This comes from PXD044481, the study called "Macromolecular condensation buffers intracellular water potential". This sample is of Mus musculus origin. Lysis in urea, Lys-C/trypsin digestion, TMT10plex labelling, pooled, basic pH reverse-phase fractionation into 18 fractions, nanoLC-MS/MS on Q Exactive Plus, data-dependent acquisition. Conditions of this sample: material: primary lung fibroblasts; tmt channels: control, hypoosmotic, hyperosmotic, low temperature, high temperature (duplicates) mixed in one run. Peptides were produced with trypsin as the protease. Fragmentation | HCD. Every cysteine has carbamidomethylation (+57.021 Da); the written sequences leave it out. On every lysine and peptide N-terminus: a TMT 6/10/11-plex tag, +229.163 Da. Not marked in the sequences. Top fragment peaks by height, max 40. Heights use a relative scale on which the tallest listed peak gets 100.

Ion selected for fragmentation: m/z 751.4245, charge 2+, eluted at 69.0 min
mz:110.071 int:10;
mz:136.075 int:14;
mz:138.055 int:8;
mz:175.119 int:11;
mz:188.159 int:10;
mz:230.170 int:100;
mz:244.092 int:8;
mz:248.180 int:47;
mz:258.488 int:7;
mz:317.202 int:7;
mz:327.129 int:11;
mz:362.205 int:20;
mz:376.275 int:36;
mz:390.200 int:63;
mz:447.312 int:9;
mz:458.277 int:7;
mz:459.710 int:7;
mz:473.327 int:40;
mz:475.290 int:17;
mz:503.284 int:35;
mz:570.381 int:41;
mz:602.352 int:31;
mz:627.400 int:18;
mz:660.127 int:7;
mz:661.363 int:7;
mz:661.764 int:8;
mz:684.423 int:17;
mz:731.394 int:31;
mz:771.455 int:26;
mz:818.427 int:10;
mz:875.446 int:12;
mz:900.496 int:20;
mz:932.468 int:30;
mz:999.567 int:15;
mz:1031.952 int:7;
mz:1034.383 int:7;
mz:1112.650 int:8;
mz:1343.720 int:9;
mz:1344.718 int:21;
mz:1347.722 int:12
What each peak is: 230.170 is intact tag | 362.205 is a1 | 376.275 is y1 | 390.200 is b1 | 473.327 is y2 | 475.290 is a2 | 503.284 is b2 | 570.381 is y3 | 602.352 is b3 | 627.400 is y4 | 684.423 is y5 | 731.394 is b4 | 771.455 is y6 | 818.427 is b5 | 875.446 is b6 | 900.496 is y7 | 932.468 is b7 | 999.567 is y8 | 1112.650 is y9
Candidate peptides:
#1 CIVESGGPPK (99%)
PTMs: only the fixed ones; Precursor error: -2.1 ppm; Bond coverage: 9 of 9; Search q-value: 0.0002; From protein: Neogenin (Neo1, P97798); Position in protein: 232-241; Taxon: Mus musculus; Residues the ladder does not order: none